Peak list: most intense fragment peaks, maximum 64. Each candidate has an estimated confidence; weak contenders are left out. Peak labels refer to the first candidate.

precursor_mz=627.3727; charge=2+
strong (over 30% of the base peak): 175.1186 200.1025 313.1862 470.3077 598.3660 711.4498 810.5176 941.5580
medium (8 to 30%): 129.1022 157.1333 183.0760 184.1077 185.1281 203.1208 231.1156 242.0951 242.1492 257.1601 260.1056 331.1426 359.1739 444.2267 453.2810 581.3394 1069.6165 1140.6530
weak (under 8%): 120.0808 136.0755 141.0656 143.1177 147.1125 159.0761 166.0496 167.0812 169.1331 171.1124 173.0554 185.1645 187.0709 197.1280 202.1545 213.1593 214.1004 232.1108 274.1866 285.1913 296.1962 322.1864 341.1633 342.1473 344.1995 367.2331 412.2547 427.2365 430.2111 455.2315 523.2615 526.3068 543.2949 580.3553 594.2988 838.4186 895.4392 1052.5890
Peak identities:
- y1, 175.1186
- y2, 274.1866
- y4, 470.3077
- y5, 598.3660
- y6, 711.4498
- y7, 810.5176
- y8, 941.5580
- y9, 1069.6165
- y10, 1140.6530
- b2, 185.1281
- b3, 313.1862
- b4, 444.2267
- b5, 543.2949
- y2-NH3, 257.1601
- y4-NH3, 453.2810
- y5-NH3, 581.3394
- y9-NH3, 1052.5890
- a2, 157.1333
- a3, 285.1913
- int PV-CO, 169.1331
- int VI-CO, 185.1645
- int PV, 197.1280
- int AQ, 200.1025
- int MV-CO, 203.1208
- int VI, 213.1593
- int MV, 231.1156
- int QM-CO, 232.1108
- int IQ, 242.1492
- int QM, 260.1056
- int PVV, 296.1962
- int AQM, 331.1426
- int MVI, 344.1995
- int QMV, 359.1739
- int AQMV, 430.2111
Best hit: IAQMVIQPVVR (prob. 0.99)
Modified residues: none | Molecular formula: C56H100N16O14S | Calculated monoisotopic mass: 1252.7326 Da | Share of listed intensity explained: 81% | Cleavages seen: 9 of 10 | Source protein: Deoxyuridine 5'-triphosphate nucleotidohydrolase (dut, Q1Q4T1) | Species: Kuenenia stuttgartiensis | Precursor neutral mass: 1252.731 Da

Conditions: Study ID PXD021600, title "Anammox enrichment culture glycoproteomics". Species listed for the study: Candidatus Kuenenia stuttgartensis and Candidatus Brocadia sapporoensis. The proteins had been digested by trypsin. Fragmentation by HCD; spectra measured on Q Exactive.